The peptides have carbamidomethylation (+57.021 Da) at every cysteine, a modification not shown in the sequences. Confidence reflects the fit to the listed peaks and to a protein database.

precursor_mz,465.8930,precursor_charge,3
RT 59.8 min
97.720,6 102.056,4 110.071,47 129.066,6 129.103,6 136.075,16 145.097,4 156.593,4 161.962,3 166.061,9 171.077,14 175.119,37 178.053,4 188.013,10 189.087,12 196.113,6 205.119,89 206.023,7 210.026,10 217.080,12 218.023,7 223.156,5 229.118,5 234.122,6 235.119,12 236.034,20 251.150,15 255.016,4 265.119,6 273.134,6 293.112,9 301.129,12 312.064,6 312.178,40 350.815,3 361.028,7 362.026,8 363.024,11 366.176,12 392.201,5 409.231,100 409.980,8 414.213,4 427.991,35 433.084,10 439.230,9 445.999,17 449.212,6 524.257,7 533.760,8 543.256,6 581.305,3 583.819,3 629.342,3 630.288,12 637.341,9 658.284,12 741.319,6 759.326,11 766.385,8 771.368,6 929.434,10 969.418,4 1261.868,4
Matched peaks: 102.056 = immonium E | 110.071 = immonium H | 136.075 = immonium Y | 156.593 = y(2)²⁺ | 175.119 = y(1) | 189.087 = a(2) | 205.119 = y(3)²⁺ | 217.080 = b(2) | 223.156 = int(LH-CO) | 229.118 = int(DL) | 235.119 = int(PH) | 251.150 = int(LH) | 265.119 = int(YE-CO) | 273.134 = int(HY-CO) | 293.112 = int(YE) | 301.129 = int(HY) | 312.178 = y(2) | 366.176 = int(DLH) | 392.201 = y(3)-NH3 | 409.231 = y(3) | 414.213 = int(LHY) | 449.212 = b(4)-H2O | 524.257 = y(4) | 533.760 = y(8)²⁺ | 543.256 = int(LHYE) | 630.288 = b(5) | 637.341 = y(5) | 741.319 = b(6)-H2O | 759.326 = b(6) | 766.385 = y(6)
First choice: TDLHYELDPHR
Confidence in the match: very high
Also possible: -
Source protein: Uncharacterized protein (CHLRE_06g303850v5, A0A2K3DR53)
Taxon: Chlamydomonas reinhardtii
Precursor neutral mass: 1394.657 Da
Residues the ladder does not order: T1-D2, H4-Y5

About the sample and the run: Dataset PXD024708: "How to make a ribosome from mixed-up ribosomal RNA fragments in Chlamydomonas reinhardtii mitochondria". The sample was taken from Chlamydomonas reinhardtii. Methanol/ammonium acetate precipitation, DTT reduction, iodoacetamide alkylation, trypsin digestion; nanoLC (C18, 160 min gradient) on Q Exactive Plus, positive mode DDA, HCD top10. Protein digestion was performed with trypsin.